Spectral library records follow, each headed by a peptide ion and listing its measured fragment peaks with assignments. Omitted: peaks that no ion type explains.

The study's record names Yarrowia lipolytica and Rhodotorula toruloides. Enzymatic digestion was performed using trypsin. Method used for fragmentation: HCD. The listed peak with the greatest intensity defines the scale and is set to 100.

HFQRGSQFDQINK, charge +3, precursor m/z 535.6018
110.070 40 imm. H
120.080 2 imm. F
129.101 28 y1-H2O
130.085 8 y1-NH3
147.112 16 y1
242.148 2 internal-QI
243.145 1 y2-H2O
244.128 9 y2-NH3
257.138 9 a2
261.155 21 y2
285.134 15 b2
356.190 2 internal-QIN
374.240 3 y3
421.206 7 b7(2+)
485.272 3 y4-NH3
486.229 2 b8-NH3(2+)
494.742 7 b8(2+)
502.296 6 y4
529.598 6 p-H2O(3+)
529.928 23 p-NH3(3+)
543.243 2 b9-H2O(2+)
543.747 3 b9-NH3(2+)
552.254 52 b9(2+)
607.278 3 b10-H2O(2+)
607.772 5 b10-NH3(2+)
616.284 100 b10(2+)
617.315 2 y5
652.323 2 y11-NH3(2+)
660.837 20 y11(2+)
663.817 2 b11-H2O(2+)
672.827 22 b11(2+)
721.334 3 b12-NH3(2+)
725.858 4 y12-NH3(2+)
729.847 18 b12(2+)
734.371 62 y12(2+)
764.397 3 y6
841.406 3 b7
988.472 3 b8
1103.504 8 b9
1231.566 8 b10
Posterior probability: 99%

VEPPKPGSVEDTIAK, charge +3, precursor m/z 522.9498
129.101 4 y1-H2O
130.085 1 y1-NH3
147.112 3 y1
201.122 21 a2
215.138 3 internal-TI
218.148 3 y2
226.154 4 internal-PK
229.117 13 b2
323.206 3 internal-PPK
432.280 3 y4
446.912 46 y13(3+)
508.765 2 y10(2+)
547.303 2 y5
572.812 3 y11(2+)
621.339 10 y12(2+)
660.861 2 y13-H2O(2+)
669.865 100 y13(2+)
676.349 2 y6
725.381 3 y14-H2O(2+)
734.387 1 y14(2+)
1016.522 12 y10
1241.675 1 y12
Posterior probability: 99%

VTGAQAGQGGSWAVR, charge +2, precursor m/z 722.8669
129.065 4 internal-GA
157.108 6 y1-H2O
159.075 3 internal-TG
173.128 9 a2
175.117 9 y1
200.102 6 internal-AQ
201.122 12 b2
230.112 5 internal-TGA
230.150 8 a3
240.133 16 b3-H2O
257.122 10 internal-GAQ
258.143 6 b3
274.186 5 y2
301.186 9 a4
328.161 4 internal-GAQA
329.180 13 b4
345.224 7 y3
358.170 16 internal-TGAQ
440.207 5 b5-NH3
457.240 15 b5
500.282 5 a6
528.276 7 b6
549.777 12 y11-H2O(2+)
613.811 5 y13-H2O(2+)
618.328 5 y5
673.331 10 y14(2+)
675.357 15 y6
714.359 5 p-NH3(2+)
732.377 62 y7
860.438 21 y8
900.423 5 y9-NH3
917.458 100 y9
971.458 4 y10-NH3
988.493 91 y10
1099.540 10 y11-NH3
1116.553 45 y11
1227.569 6 y13-NH3
1244.615 23 y13
Posterior probability: 99%

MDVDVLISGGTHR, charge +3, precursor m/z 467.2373
110.070 2 imm. H
145.059 2 internal-SG
175.118 6 y1
185.164 2 internal-VL-CO
187.106 12 internal-DV-CO
199.178 3 internal-LI-CO
201.123 2 internal-IS
213.159 2 internal-VL
215.101 12 internal-DV
219.078 7 a2
227.174 1 internal-LI
235.625 2 y4(2+)
247.073 19 b2
264.136 3 y5(2+)
298.646 1 y6-H2O(2+)
307.652 18 y6(2+)
312.176 2 y2
314.169 10 internal-VDV
328.185 8 internal-DVL
330.128 16 internal-DVD
346.142 3 b3
355.190 2 y7-H2O(2+)
364.195 6 y7(2+)
411.734 1 y8-H2O(2+)
413.224 3 y3
420.736 4 y8(2+)
427.254 5 internal-VDVL
429.197 13 internal-DVDV
441.271 2 internal-DVLI
443.154 2 b4-H2O
461.169 12 b4
510.238 2 y5-NH3
518.783 1 y10-H2O(2+)
527.268 31 y5
527.784 6 y10(2+)
532.244 3 a5
560.237 11 b5
568.308 1 y11-H2O(2+)
577.319 7 y11(2+)
596.288 5 y6-H2O
597.277 2 y6-NH3
614.300 100 y6
634.833 12 y12(2+)
645.330 2 a6
673.322 11 b6
709.373 2 y7-H2O
727.385 45 y7
786.404 1 b7
840.469 24 y8
939.534 3 y9
1054.563 4 y10
Posterior probability: 99%

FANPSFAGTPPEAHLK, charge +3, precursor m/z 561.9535
110.071 2 imm. H
120.080 52 imm. F
129.102 3 y1-H2O
130.085 3 y1-NH3
147.112 4 y1
185.091 2 internal-PS
186.086 2 internal-AN
191.117 29 a2
212.102 4 internal-NP
219.112 27 b2
260.196 3 y2
314.148 6 internal-PSF-H2O
332.160 6 internal-PSF
333.155 14 b3
347.698 6 y6(2+)
387.220 3 y7-H2O(2+)
395.193 2 internal-PPEA
396.224 100 y7(2+)
397.257 3 y3
403.198 5 internal-PSFA
435.202 2 internal-PEAH
446.205 2 internal-NPSF
446.747 3 y8(2+)
466.255 4 y9-H2O(2+)
468.292 5 y4
499.231 4 b5-H2O
500.215 4 b5-NH3
501.776 3 y10-H2O(2+)
517.242 6 b5
532.252 5 internal-PPEAH
548.281 4 internal-PEAHL
597.336 3 y5
618.822 2 y12-H2O(2+)
645.336 9 internal-PPEAHL
646.305 4 b6-H2O
664.309 9 b6
667.348 27 y13-H2O(2+)
676.355 20 y13(2+)
694.388 48 y6
718.319 3 b7-NH3
724.369 14 y14-H2O(2+)
733.375 7 y14(2+)
759.878 3 y15-H2O(2+)
768.898 2 y15(2+)
773.431 4 y7-H2O
775.343 5 b8-NH3
791.441 98 y7
875.408 8 b9-H2O
876.393 4 b9-NH3
892.482 6 y8
893.418 8 b9
931.497 8 y9-H2O
949.507 16 y9
1002.540 5 y10-H2O
1020.547 13 y10
1149.607 3 y11-H2O
1167.607 6 y11
1236.638 3 y12-H2O
1254.653 2 y12
Posterior probability: 99%